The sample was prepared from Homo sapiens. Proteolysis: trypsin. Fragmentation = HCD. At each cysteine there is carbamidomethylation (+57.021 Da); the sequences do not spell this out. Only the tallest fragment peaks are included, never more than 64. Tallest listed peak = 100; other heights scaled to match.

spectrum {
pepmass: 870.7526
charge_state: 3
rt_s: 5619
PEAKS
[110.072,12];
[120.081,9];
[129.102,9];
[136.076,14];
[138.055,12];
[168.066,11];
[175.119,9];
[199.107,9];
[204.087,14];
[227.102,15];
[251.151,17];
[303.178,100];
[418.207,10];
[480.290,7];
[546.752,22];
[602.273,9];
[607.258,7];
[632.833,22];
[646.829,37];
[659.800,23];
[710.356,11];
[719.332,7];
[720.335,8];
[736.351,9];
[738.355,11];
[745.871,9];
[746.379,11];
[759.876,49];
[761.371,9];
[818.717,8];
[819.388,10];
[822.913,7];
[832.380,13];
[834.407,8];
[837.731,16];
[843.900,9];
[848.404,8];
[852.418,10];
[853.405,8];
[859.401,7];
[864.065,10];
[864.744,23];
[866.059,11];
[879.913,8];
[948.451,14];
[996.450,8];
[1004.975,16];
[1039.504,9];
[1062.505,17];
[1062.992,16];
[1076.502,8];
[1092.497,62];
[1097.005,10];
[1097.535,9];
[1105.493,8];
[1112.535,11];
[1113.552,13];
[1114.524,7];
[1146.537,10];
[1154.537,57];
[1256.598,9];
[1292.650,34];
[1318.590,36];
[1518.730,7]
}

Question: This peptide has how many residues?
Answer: 23 amino acid residues.

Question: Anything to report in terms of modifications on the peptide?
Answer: No, none to report.

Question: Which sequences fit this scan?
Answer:
  VGGSSVDLHRFHPEPYGLEDDQR (confidence 0.99)

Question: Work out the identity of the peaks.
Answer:
  110.07 imm. H
  120.08 imm. F
  129.10 a2
  136.08 imm. Y
  175.12 y1
  199.11 internal PE-28
  227.10 internal PE
  251.15 internal LH
  303.18 y2
  418.21 y3
  546.75 y9^2
  602.27 b7
  646.83 b12^2
  659.80 y11^2
  759.88 b14^2
  818.72 y21^3
  832.38 y7
  834.41 b9-18
  837.73 y22^3
  852.42 b9
  864.74 prec-18^3
  879.91 y14^2
  948.45 y15^2
  1004.98 y16^2
  1039.50 b19^2
  1062.51 y17^2
  1092.50 y9
  1146.54 y19-18^2
  1154.54 b21^2
  1292.65 b12
  1318.59 y11
  1518.73 b14